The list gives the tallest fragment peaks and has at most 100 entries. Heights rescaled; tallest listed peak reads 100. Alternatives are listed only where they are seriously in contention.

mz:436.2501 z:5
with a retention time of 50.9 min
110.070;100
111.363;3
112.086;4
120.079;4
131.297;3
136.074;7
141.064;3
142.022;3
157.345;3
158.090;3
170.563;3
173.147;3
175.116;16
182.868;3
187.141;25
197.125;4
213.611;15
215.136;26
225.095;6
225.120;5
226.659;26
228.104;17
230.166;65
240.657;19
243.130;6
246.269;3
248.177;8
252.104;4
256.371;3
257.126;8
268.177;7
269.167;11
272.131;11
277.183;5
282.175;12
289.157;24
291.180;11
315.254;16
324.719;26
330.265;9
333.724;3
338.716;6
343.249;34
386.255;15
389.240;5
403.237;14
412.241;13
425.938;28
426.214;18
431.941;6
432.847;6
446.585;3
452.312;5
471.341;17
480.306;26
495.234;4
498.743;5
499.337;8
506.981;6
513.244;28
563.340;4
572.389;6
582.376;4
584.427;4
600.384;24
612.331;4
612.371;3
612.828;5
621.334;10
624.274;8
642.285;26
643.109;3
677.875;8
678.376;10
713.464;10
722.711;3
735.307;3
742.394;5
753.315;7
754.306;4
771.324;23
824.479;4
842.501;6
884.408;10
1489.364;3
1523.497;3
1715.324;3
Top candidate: (+229.16)-IHTLELK(+229.16)LEESHNR
Estimated confidence: 99%
PTMs: a TMT 6/10/11-plex tag on the N-terminus and a TMT 6/10/11-plex tag on K7; Theoretical neutral mass: 2176.2370 Da; Error: -10.5 ppm; Share of listed intensity explained: 74%; Bonds covered: 13 of 13; Taxon: Mus musculus; Neutral mass: 2176.214 Da; Residues the ladder does not order: none
Matched peaks: 175.116 (y1) | 289.157 (y2) | 426.214 (y3) | 213.611 (y3(2+)) | 513.244 (y4) | 257.126 (y4(2+)) | 642.285 (y5) | 771.324 (y6) | 884.408 (y7) | 621.334 (y8(2+)) | 677.875 (y9(2+)) | 742.394 (y10(2+)) | 612.331 (y13(3+)) | 343.249 (b1) | 480.306 (b2) | 240.657 (b2(2+)) | 291.180 (b3(2+)) | 412.241 (b5(2+)) | 431.941 (b7(3+)) | 158.090 (y1-NH3) | 272.131 (y2-NH3) | 495.234 (y4-H2O) | 624.274 (y5-H2O) | 753.315 (y6-H2O) | 754.306 (y6-NH3) | 563.340 (b3-H2O) | 282.175 (b3-H2O(2+)) | 338.716 (b4-H2O(2+)) | 403.237 (b5-H2O(2+)) | 824.479 (b10-NH3(2+)) | 315.254 (a1) | 452.312 (a2) | 432.847 (precursor-NH3(5+)) | 187.141 (internal-TL-CO) | 197.125 (internal-TL-H2O) | 215.136 (internal-TL) | 225.095 (internal-SH) | 225.120 (internal-LE-H2O) | 243.130 (internal-LE) | 252.104 (internal-HN) | 471.341 (internal-LK(+229.16)) | 582.376 (internal-ELK(+229.16)-H2O) | 584.427 (internal-LK(+229.16)L) | 600.384 (internal-ELK(+229.16)) | 713.464 (internal-LELK(+229.16)) | 110.070 (imm. H) | 112.086 (imm. R-NH3) | 230.166 (cleaved tag) | 678.376 (y9(2+) isotope)

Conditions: This one is from Mus musculus. Recorded for this sample: run type: fraction series; material: striatum; mixed conditions: vehicle + L-dopa and sitagliptin + L-dopa; fraction: fraction 09. The peptides come from proteins digested with trypsin. Acquired on Orbitrap Exploris 240 with HCD.